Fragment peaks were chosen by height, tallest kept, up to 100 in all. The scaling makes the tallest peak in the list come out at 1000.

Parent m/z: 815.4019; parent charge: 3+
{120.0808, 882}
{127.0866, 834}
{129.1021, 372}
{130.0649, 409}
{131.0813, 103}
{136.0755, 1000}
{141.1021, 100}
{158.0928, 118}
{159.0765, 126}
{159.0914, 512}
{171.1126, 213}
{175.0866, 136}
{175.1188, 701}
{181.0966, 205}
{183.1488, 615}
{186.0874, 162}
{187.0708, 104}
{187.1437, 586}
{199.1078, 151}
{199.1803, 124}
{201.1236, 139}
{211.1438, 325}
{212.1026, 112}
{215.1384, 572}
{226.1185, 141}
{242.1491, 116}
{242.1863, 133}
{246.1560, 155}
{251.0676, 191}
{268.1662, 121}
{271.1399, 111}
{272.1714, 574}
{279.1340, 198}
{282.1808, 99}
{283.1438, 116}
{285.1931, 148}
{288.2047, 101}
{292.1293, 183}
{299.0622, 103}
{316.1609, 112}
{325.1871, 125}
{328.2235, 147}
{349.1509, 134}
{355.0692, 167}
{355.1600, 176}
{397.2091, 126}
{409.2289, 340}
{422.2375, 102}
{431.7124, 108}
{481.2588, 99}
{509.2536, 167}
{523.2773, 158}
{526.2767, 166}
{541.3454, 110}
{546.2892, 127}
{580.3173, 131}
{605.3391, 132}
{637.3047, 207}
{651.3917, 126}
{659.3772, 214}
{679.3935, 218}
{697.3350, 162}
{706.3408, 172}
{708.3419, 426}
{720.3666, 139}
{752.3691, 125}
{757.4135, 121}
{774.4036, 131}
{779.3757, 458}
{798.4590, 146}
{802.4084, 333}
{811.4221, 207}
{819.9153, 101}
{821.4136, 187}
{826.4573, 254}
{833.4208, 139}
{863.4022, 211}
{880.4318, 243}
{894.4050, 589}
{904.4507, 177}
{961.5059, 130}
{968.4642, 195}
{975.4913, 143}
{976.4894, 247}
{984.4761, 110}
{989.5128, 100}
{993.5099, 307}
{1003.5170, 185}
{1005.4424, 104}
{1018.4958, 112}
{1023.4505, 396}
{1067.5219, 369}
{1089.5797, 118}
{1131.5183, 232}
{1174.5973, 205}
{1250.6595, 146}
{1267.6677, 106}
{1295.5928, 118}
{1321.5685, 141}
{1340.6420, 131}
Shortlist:
  QLFHPEQLISGK[Carbamyl]EDAANNYAR: high
Chemical formula: C106H162N32O35
Theoretical neutral mass: 2443.1880 Da
Intensity explained: 36%
Bond coverage: 14 of 20
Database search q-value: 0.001
Measured neutral mass: 2443.184 Da
Marked peaks: 175.1188 [y1+ +R], 246.1560 [y2+ +A], 637.3047 [y5+ +NNY], 708.3419 [y6+ +A], 779.3757 [y7+ +A], 894.4050 [y8+ +D], 1023.4505 [y9+ +E], 242.1491 [b2+ +QL], 526.2767 [b4+ +FH], 752.3691 [b6+ +PE], 880.4318 [b7+ +Q], 993.5099 [b8+ +L], 1250.6595 [b11+ +ISG], 833.4208 [b14++ +K[Carbamyl]ED], 904.4507 [b16++ +AA], 1018.4958 [b18++ +NN], 158.0928 [y1-NH3+], 1005.4424 [y9-H2O+], 1321.5685 [y12-NH3+], 509.2536 [b4-NH3+], 863.4022 [b7-NH3+], 431.7124 [b7-H2O++], 976.4894 [b8-NH3+], 1089.5797 [b9-NH3+], 316.1609 [int. SGK[Carbamyl]], 349.1509 [int. NYA], 355.1600 [int. PEQ], 120.0808 [F immonium], 136.0755 [Y immonium]

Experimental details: The study examines the function and protein binding partners of the bacterial sulfonolipid IOR-1A, an inhibitor of rosette formation in the choanoflagellate Salpingoeca rosetta. Synthetic photoaffinity IOR probes were applied to live cells or lysates of S. rosetta and of the bacteria Algoriphagus machipongonensis and Echinicola pacifica. After UV crosslinking, probe-bound proteins were enriched and identified by chemical proteomics. Photoaffinity probe (7.5 µM) labelling with UV crosslinking, then click chemistry to biotin-TAMRA. Streptavidin enrichment with on-bead trypsin/Lys-C digestion, or in-gel digestion. Nano-LC on a 50 cm C18 column, DDA on Q Exactive Plus/HF. The digesting enzyme was trypsin.